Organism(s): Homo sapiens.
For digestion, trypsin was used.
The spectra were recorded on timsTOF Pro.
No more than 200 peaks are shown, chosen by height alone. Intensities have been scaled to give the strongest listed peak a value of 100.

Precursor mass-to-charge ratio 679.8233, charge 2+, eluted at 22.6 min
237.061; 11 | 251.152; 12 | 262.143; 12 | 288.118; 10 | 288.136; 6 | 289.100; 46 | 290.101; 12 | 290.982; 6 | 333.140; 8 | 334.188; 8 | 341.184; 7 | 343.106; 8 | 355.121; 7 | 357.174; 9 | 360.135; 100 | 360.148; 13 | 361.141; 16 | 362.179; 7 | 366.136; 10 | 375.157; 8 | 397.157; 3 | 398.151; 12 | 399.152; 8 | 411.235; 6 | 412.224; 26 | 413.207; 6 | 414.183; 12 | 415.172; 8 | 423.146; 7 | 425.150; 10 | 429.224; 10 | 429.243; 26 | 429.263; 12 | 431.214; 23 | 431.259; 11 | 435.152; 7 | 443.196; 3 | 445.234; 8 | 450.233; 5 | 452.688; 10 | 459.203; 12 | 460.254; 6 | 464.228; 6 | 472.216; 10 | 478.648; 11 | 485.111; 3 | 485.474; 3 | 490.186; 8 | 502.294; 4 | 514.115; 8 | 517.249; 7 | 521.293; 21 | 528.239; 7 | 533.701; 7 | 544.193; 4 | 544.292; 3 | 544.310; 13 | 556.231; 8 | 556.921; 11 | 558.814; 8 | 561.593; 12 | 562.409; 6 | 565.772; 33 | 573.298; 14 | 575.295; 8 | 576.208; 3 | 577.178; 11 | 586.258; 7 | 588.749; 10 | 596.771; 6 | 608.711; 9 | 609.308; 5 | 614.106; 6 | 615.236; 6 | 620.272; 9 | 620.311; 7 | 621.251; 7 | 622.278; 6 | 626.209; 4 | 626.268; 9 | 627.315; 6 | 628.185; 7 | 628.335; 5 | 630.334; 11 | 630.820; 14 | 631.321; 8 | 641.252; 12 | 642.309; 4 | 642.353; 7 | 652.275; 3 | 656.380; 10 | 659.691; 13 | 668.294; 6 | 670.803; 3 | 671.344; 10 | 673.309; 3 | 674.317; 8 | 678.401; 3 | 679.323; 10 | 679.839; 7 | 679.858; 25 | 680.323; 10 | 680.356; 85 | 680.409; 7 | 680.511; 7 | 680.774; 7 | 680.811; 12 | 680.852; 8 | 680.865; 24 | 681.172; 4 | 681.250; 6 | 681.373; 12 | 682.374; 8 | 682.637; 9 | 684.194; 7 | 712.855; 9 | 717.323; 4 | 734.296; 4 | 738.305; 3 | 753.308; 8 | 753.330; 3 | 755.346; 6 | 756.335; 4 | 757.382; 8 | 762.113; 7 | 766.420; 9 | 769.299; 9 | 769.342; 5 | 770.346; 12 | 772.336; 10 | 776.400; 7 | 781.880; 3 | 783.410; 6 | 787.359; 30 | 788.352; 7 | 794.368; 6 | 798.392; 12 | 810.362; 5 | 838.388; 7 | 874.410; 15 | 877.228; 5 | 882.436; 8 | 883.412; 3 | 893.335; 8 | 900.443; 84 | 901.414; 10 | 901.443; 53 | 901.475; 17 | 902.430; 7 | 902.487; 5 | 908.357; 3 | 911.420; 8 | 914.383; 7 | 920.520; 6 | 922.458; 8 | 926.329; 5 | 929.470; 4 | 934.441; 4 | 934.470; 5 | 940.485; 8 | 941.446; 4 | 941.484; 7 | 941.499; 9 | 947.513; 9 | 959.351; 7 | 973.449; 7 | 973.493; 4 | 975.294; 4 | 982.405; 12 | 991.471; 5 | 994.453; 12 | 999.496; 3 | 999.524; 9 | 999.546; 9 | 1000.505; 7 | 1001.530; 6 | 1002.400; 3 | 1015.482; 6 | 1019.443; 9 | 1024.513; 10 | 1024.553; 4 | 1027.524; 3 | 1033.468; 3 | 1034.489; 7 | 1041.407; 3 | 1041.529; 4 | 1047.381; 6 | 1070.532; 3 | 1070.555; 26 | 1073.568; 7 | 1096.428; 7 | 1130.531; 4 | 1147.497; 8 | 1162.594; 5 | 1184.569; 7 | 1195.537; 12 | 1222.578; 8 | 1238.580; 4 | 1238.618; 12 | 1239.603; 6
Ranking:
1) C[Propionamide]NAVINEDPNAK	strong, 90%
Mods: propionamide on C1; Molecular formula: C55H91N17O21S; Monoisotopic mass: 1357.6296 Da; Mass error: +1.8 ppm; Bond coverage: 6 of 11; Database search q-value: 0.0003; From protein: Kinesin-like protein KIF1B (KIF1B, O60333); Position in protein: 356-367
Assignments: 289.100 b(2) | 290.101 b(2) 13C | 343.106 b(3)-17 | 360.135 b(3) | 361.141 b(3) 13C | 411.235 y(4)-18 | 412.224 y(4)-17 | 429.243 y(4) | 459.203 b(4) | 673.309 y(6) | 769.342 y(7)-18 | 770.346 y(7)-17 | 787.359 y(7) | 882.436 y(8)-18 | 883.412 y(8)-17 | 900.443 y(8) | 901.443 y(8) 13C | 999.524 y(9) | 1070.555 y(10)